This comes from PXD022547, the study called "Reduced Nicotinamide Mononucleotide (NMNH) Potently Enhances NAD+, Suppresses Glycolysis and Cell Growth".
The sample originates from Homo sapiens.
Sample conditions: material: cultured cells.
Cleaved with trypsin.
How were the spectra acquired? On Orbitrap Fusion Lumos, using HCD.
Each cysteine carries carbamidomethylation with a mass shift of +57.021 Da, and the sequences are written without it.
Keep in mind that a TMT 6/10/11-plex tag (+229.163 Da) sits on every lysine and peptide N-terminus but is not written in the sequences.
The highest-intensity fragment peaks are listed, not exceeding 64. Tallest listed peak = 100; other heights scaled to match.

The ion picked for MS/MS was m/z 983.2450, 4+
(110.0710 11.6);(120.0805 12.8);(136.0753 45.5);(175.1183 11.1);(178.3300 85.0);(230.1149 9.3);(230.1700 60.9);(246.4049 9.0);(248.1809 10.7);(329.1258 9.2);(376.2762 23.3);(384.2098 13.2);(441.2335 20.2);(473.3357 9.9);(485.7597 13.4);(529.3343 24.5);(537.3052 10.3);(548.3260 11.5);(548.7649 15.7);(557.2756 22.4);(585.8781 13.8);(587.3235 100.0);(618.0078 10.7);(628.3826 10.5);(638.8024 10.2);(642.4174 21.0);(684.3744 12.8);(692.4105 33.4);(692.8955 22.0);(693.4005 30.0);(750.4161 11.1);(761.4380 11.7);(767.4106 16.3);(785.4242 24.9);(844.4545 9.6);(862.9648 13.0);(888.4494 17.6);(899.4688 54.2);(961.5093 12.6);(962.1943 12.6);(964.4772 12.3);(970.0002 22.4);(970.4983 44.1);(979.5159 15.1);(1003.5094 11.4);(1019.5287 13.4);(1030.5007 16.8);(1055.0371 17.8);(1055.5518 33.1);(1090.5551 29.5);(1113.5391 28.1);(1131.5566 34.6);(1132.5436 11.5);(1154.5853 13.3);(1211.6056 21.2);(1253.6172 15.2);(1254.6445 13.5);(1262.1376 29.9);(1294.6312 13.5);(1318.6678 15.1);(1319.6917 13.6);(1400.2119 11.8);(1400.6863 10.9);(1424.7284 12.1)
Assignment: ELDPTNMTYITNQAAVYFEKGDYN(+0.98)KCR
Reliability: secure
Formula: C165[13C]12H272N39[15N]3O54S2 | Calculated mass: 3928.9584 Da | Share of listed intensity explained: 55% | Bonds covered: 19 of 26 | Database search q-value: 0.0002 | Source protein: Stress-induced-phosphoprotein 1 (STIP1, P31948) | Residues: 253-279 | Organism: Homo sapiens | Order not shown by the fragments: E1-D3, F18-E19, K20-D22, Y23-N24, K25-C26
Ions assigned:
120.0805,immonium F
136.0753,immonium Y
175.1183,y1
230.1700,whole tag
485.7597,y5++
587.3235,b3
684.3744,b4
692.4105,y3
750.4161,y8++
767.4106,b5-H2O
785.4242,b5
888.4494,y10++
899.4688,b6
970.0002,y11++
970.4983,y5
1019.5287,y12++
1030.5007,b7
1055.0371,y13++
1090.5551,y14++
1113.5391,b8-H2O
1131.5566,b8
1154.5853,y15++
1211.6056,y16++
1253.6172,y17-NH3++
1262.1376,y17++
1294.6312,b9
1318.6678,y18++
1400.2119,y19++